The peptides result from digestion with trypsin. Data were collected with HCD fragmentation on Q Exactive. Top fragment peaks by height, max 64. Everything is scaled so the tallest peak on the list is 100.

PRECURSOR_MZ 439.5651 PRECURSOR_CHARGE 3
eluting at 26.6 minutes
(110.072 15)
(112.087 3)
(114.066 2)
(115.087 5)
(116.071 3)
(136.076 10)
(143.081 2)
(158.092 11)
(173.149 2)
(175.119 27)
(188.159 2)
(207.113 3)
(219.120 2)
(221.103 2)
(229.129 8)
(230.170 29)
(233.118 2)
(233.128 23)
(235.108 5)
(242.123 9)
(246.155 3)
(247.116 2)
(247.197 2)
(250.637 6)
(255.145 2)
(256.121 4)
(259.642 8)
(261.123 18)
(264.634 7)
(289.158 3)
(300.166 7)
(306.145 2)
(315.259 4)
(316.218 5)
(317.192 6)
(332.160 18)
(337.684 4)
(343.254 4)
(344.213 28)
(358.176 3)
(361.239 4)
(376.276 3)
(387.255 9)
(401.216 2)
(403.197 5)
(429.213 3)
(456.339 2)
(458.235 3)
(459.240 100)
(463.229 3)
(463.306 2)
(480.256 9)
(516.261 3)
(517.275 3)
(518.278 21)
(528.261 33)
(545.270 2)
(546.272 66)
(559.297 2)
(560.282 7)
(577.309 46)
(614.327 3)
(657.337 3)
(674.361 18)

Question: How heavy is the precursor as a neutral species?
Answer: The expression (m/z − 1.00728) × 3 evaluates to 1315.673 Da.

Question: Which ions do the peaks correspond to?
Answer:
m/z 112.087: imm(R-17)
m/z 115.087: int AA-28
m/z 136.076: imm(Y)
m/z 143.081: int AA
m/z 158.092: y1-17
m/z 175.119: y1
m/z 207.113: int YA-28
m/z 229.129: y2-17
m/z 230.170: intact tag
m/z 233.128: int PY-28
m/z 235.108: int YA
m/z 246.155: y2
m/z 261.123: int PY
m/z 289.158: y5^2
m/z 300.166: y3-17
m/z 306.145: int YAA
m/z 316.218: a1
m/z 317.192: y3
m/z 332.160: int PYA
m/z 337.684: y6^2
m/z 344.213: b1
m/z 358.176: int PPY
m/z 403.197: int PYAA
m/z 429.213: int PPYA
m/z 459.240: b2
m/z 463.229: y4-17
m/z 480.256: y4
m/z 518.278: a3
m/z 528.261: b3-18
m/z 546.272: b3
m/z 560.282: y5-17
m/z 577.309: y5
m/z 657.337: y6-17
m/z 674.361: y6

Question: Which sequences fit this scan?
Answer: [TMT6plex]-NDSPPPYAAR, 99%

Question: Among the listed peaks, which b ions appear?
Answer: b1, b2 and b3.